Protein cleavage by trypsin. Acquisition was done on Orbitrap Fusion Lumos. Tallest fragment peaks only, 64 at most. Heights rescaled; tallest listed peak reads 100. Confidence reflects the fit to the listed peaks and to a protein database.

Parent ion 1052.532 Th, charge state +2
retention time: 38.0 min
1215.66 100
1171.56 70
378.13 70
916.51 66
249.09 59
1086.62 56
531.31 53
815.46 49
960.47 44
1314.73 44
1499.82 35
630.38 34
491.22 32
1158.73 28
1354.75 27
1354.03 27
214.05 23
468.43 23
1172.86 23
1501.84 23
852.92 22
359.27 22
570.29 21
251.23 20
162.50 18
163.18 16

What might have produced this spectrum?
TM(+15.99)ELNGQVEGITGQVGDIVK [0.99]

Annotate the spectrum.
b2+ = 249.09 | y3+ = 359.27 | b3+ = 378.13 | b4+ = 491.22 | y5+ = 531.31 | y6+ = 630.38 | y8+ = 815.46 | y9+ = 916.51 | y11+ = 1086.62 | y12+ = 1215.66 | y13+ = 1314.73 | y15+ = 1499.82

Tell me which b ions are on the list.
b2, b3 and b4.

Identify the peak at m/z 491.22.
The identity of the m/z 491.22 peak is b4+: the first 4 residues (TMEL), charge 1+.

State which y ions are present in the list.
y3, y5, y6, y8, y9, y11, y12, y13 and y15.